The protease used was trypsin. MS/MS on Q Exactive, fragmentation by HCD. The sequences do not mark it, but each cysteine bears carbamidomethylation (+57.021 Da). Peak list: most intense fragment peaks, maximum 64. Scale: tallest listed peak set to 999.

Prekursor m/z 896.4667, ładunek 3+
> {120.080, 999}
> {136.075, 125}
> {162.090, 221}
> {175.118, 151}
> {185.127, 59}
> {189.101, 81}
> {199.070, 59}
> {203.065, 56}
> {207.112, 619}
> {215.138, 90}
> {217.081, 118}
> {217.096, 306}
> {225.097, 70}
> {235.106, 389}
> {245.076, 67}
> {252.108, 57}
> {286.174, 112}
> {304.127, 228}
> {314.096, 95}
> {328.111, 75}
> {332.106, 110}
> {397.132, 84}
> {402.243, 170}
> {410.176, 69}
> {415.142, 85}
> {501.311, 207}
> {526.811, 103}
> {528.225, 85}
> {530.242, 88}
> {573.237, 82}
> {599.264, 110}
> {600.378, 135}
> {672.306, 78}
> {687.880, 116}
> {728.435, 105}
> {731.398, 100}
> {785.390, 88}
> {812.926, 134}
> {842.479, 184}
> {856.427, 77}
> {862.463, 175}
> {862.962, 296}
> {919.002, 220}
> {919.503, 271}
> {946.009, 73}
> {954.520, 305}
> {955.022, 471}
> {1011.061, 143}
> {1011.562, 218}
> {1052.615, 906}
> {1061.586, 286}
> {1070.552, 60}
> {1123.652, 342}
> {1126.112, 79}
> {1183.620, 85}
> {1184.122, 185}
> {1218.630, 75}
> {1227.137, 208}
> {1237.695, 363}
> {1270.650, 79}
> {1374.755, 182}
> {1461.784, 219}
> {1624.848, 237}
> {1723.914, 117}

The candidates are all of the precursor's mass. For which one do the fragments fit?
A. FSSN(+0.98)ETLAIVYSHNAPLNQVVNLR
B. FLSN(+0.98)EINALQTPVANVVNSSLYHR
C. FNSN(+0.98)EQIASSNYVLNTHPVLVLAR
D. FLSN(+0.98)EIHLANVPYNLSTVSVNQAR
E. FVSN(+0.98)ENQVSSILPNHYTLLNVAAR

Choice A, FSSN(+0.98)ETLAIVYSHNAPLNQVVNLR.

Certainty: 99%
Ions assigned: 120.080: Imm-F, 136.075: Imm-Y, 175.118: y1, 185.127: internal-LA, 203.065: internal-SN(+0.98), 207.112: a2, 215.138: internal-TL, 217.081: internal-N(+0.98)E-CO, 217.096: b2-H2O, 225.097: internal-SH, 235.106: b2, 245.076: internal-N(+0.98)E, 252.108: internal-HN, 286.174: internal-TLA, 304.127: b3-H2O, 314.096: internal-SN(+0.98)E-H2O, 332.106: internal-SN(+0.98)E, 402.243: y3, 410.176: internal-SHNA, 501.311: y4, 526.811: y9²⁺, 600.378: y5, 687.880: y12²⁺, 728.435: y6, 731.398: y13²⁺, 812.926: y14²⁺, 842.479: y7, 862.463: y15²⁺, 862.962: y15²⁺ M+1, 919.002: y16²⁺, 919.503: y16²⁺ M+1, 946.009: y17-NH3²⁺, 954.520: y17²⁺, 955.022: y17²⁺ M+1, 1011.061: y18²⁺, 1011.562: y18²⁺ M+1, 1052.615: y9, 1061.586: y19²⁺, 1123.652: y10, 1126.112: y20²⁺, 1183.620: y21²⁺, 1184.122: y21²⁺ M+1, 1218.630: y22-NH3²⁺, 1227.137: y22²⁺, 1237.695: y11, 1270.650: y23²⁺, 1374.755: y12, 1461.784: y13, 1624.848: y14, 1723.914: y15